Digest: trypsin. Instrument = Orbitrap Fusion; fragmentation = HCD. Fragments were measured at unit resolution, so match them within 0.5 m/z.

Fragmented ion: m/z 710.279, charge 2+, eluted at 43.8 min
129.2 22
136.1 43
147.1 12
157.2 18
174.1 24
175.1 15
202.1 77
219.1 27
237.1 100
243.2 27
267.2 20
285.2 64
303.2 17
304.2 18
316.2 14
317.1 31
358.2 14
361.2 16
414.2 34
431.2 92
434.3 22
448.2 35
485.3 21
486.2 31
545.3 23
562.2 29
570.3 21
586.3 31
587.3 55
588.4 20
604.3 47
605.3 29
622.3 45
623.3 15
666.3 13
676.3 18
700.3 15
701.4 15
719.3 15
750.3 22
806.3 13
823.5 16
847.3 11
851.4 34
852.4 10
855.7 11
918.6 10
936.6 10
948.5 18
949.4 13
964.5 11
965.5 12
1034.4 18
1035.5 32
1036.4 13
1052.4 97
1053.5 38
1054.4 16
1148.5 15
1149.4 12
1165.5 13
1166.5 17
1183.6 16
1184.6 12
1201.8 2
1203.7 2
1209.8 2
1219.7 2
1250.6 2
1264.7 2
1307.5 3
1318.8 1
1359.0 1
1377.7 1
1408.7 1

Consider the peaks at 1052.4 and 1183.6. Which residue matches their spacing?
The peaks are 131.2 apart, matching methionine (M) with residue mass 131.0.

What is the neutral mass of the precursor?
Evaluating 2 × (m/z − 1.00728) gives 1418.543 Da.

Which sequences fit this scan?
1) NSTYGVNSNDMMS, confident

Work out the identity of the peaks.
136.1 = imm(Y), 174.1 = a2, 202.1 = b2, 219.1 = y2-H2O, 237.1 = y2, 285.2 = b3-H2O, 303.2 = b3, 448.2 = b4-H2O, 604.3 = b6-H2O, 622.3 = b6, 623.3 = b6 isotope, 666.3 = y6-H2O, 701.4 = precursor-H2O 2+, 719.3 = b7-NH3, 806.3 = b8-NH3, 823.5 = b8, 1034.4 = b10-H2O, 1035.5 = b10-NH3, 1036.4 = b10-NH3 isotope, 1052.4 = b10, 1053.5 = b10 isotope, 1165.5 = b11-H2O, 1166.5 = b11-NH3, 1183.6 = b11, 1184.6 = b11 isotope, 1201.8 = y11-NH3

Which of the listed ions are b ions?
b2, b3, b6, b8, b10 and b11.

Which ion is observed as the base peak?
The annotation at m/z 237.1 is y2, which stands for the last 2 residues (MS), charge 1+.

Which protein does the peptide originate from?
Exportin-7 (XPO7, Q9UIA9), residues 1075 to 1087.

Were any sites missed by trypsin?
Zero missed sites.